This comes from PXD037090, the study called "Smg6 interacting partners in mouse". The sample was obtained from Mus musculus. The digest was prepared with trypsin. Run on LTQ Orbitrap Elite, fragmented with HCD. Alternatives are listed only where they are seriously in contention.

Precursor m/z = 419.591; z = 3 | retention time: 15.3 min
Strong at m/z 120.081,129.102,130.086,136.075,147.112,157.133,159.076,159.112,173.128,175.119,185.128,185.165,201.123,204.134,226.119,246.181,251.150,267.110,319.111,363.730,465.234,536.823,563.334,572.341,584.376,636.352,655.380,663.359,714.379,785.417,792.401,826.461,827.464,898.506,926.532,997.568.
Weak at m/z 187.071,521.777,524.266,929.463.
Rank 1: LASLEREVLVK
Confidence: almost certain, 99%
Competing matches: none found
Modified residues: none
Theoretical neutral mass: 1255.7500 Da
Bond coverage: 5 of 10
Source protein: Intraflagellar transport protein 81 homolog (Ift81, O35594)
Residues whose order the peaks leave open: S3-V8
What each peak is: 129.10 [y1-H2O+], 572.34 [y10++], 536.82 [y9++], 147.11 [y1+], 157.13 [a2+], 898.51 [b8+], 130.09 [y1-NH3+], 246.18 [y2+], 185.13 [b2+], 563.33 [y10-H2O++], 363.73 [y6-NH3++]